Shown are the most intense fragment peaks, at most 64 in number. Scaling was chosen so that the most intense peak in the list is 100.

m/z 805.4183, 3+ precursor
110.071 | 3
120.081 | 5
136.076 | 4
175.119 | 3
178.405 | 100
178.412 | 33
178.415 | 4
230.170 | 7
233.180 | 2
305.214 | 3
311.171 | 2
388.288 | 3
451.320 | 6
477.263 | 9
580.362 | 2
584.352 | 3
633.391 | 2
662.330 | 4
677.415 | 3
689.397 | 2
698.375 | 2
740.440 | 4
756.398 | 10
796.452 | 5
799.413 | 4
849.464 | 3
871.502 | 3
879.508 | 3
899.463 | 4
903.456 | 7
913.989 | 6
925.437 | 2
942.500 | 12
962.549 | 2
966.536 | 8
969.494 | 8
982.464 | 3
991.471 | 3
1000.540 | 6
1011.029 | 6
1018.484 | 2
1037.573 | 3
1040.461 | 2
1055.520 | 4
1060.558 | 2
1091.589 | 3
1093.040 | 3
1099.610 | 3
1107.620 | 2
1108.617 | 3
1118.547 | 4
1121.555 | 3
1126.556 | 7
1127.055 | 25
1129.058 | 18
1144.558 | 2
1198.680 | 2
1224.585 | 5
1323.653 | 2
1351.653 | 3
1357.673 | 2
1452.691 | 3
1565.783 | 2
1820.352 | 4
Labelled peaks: {"y1": 451.32, "y2": 580.36, "y4": 903.46, "y5": 1040.46, "y7": 1224.59, "y8": 1323.65, "y8^2+": 662.33, "y9": 1452.69, "y10": 1565.78, "y14^2+": 969.49, "b2": 477.26, "b6": 849.46, "b7": 962.55, "b8": 1091.59, "precursor-H2O^3+": 799.41, "Imm-Y": 136.08, "tag ion": 305.21}
First choice: [+304.2071]-GDLSTALEVAIDC[+57.0215]YEK[+304.2071] + a sodium ion in place of a proton (+21.982 Da) (site open) 0.90
Precursor neutral mass: 2413.233 Da

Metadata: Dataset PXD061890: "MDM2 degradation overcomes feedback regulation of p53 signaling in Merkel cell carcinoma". The sample was taken from Homo sapiens. Proteolysis was carried out with trypsin. Precursors were fragmented using HCD; instrument: Orbitrap Fusion Lumos.